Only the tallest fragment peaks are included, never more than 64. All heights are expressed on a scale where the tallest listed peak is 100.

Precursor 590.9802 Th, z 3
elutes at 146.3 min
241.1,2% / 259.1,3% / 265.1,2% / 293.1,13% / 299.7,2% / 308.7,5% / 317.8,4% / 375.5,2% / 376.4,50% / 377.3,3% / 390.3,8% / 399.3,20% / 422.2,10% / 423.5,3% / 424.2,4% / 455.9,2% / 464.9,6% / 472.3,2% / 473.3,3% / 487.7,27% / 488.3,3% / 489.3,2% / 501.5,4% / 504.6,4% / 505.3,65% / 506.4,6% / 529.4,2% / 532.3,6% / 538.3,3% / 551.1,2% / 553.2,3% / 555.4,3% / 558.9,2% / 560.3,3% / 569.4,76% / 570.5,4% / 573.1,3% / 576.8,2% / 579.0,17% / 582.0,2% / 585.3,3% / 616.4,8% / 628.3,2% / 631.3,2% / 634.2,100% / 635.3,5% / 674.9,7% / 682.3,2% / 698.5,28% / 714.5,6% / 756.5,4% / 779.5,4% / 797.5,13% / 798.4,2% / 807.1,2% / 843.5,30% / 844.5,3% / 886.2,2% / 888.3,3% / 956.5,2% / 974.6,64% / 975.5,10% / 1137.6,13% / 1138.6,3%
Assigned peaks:
- y1 +K[TMT6plex], 376.4
- y2 +E, 505.3
- y3++ +E, 317.8
- y4 +Y, 797.5
- y4++, 399.3
- y5++ +M, 464.9
- y6++ +E, 529.4
- b2 +[TMT6plex]-EL, 472.3
- b4 +LE, 714.5
- b5 +E, 843.5
- b5++, 422.2
- b6 +M, 974.6
- b6++, 487.7
- b7 +Y, 1137.6
- b7++, 569.4
- b8++ +E, 634.2
- b9++ +E, 698.5
- y3-H2O, 616.4
- y4-H2O, 779.5
- b7-H2O++, 560.3
- y1 13C, 377.3
- y2 13C, 506.4
- y4 13C, 798.4
- b5 13C, 844.5
- b6 13C, 975.5
- b7 13C, 1138.6
ID: [TMT6plex]-ELLEEMYEEK[TMT6plex]
Certainty: very strong, 99%
Next best: none
Modifications: a TMT 6/10/11-plex tag on the N-terminus and a TMT 6/10/11-plex tag on K10 | Chemical formula: C73[13C]8H129N13[15N]2O26S | Monoisotopic mass: 1769.9163 Da | Explained intensity: 80% | Bond coverage: 7 of 9 | Observed mass: 1769.919 Da

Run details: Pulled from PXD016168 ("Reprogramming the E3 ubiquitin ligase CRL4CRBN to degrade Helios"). The sample was sourced from Homo sapiens. Experimental condition: run type: fraction series; strain: Jurkat; material: cells; health: T-cell acute lymphoblastic leukemia cell line; time: 4 hours; tmt channels: vehicle (DMSO) x3, ALV1 1 µM, ALV2 1 µM; fraction: 8. Protein cleavage by trypsin. Fragmentation: CID; instrument: Orbitrap Fusion Lumos. Fragment tolerance: 0.5 m/z.